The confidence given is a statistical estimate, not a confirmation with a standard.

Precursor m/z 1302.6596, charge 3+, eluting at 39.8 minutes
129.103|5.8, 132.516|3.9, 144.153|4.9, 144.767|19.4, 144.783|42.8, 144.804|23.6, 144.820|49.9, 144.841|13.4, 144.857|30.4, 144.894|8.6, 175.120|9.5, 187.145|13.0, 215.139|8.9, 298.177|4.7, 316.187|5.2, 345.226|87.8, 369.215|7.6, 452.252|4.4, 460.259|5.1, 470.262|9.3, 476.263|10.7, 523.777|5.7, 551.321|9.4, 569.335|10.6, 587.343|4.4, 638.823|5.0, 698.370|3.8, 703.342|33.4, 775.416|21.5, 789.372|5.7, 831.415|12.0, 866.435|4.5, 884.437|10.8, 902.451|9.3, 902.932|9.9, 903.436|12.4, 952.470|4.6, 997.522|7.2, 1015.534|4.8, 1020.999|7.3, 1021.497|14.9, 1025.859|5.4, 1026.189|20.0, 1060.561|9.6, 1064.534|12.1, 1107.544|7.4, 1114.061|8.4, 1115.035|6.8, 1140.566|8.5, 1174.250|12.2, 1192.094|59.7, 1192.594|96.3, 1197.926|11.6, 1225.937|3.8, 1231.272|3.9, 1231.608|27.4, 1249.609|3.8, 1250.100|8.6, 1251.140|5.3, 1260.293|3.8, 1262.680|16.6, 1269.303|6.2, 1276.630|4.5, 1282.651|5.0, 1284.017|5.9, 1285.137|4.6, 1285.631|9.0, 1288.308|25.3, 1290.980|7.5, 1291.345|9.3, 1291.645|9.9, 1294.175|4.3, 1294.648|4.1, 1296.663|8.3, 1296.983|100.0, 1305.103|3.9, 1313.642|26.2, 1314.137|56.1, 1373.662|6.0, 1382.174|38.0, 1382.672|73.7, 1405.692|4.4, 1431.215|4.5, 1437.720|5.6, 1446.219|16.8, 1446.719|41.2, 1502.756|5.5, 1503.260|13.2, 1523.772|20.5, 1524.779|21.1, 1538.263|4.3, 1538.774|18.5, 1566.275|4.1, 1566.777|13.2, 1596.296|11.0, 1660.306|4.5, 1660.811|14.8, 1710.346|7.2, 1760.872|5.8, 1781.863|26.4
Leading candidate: TLTATVEDAIKHGADGVSVHVNLGDETERDMLADLGR - very high, 99%
Elemental formula: C163H269N49O60S; Share of listed intensity explained: 67%; Cleavages seen: 23 of 36; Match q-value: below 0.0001; From protein: 2-amino-3,7-dideoxy-D-threo-hept-6-ulosonate synthase (DVU_0460, Q72EV8); Protein's organism: Nitratidesulfovibrio vulgaris; Measured neutral mass: 3904.957 Da; Order taken from the database: T1-L2, A4-V6, E7-D8, G16-V17, S18-V19, N22-L23, G24-D25, T27-E28, R29-D30, M31-A33, L35-G36
Peak labels: 175.120 = y1+, 345.226 = y3+, 460.259 = y4+, 775.416 = y7+, 523.777 = y9++, 1276.630 = y11+, 638.823 = y11++, 1405.692 = y12+, 703.342 = y12++, 789.372 = y14++, 902.932 = y16++, 952.470 = y17++, 1020.999 = y18++, 1114.061 = y20++, 1192.094 = y22++, 1249.609 = y23++, 1285.137 = y24++, 1313.642 = y25++, 1382.174 = y26++, 1446.219 = y27++, 1502.756 = y28++, 1538.263 = y29++, 1660.306 = y31++, 1231.272 = y35+++, 215.139 = b2+, 316.187 = b3+, 587.343 = b6+, 831.415 = b8+, 902.451 = b9+, 1015.534 = b10+, 1523.772 = b15+, 1251.140 = b25++, 1566.275 = b30++, 1305.103 = y25-NH3++, 1373.662 = y26-NH3++, 1437.720 = y27-NH3++, 298.177 = b3-H2O+, 369.215 = b4-H2O+, 470.262 = b5-H2O+, 569.335 = b6-H2O+, 698.370 = b7-H2O+, 884.437 = b9-H2O+, 997.522 = b10-H2O+, 1262.680 = b12-H2O+, 187.145 = a2+, 1296.663 = p-H2O+++, 1296.983 = p-NH3+++, 903.436 = y16++ isotope, 1021.497 = y18++ isotope, 1192.594 = y22++ isotope, 1250.100 = y23++ isotope, 1285.631 = y24++ isotope, 1314.137 = y25++ isotope, 1382.672 = y26++ isotope, 1446.719 = y27++ isotope, 1503.260 = y28++ isotope, 1524.779 = b15+ isotope, 1566.777 = b30++ isotope, 1660.811 = y31++ isotope

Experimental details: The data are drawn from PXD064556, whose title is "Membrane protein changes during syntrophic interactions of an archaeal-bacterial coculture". The study covers Nitratidesulfovibrio vulgaris str. Hildenborough and Methanococcus maripaludis S2. Protein cleavage by trypsin. Instrument used: Orbitrap Exploris 480. Fragmentation used: HCD.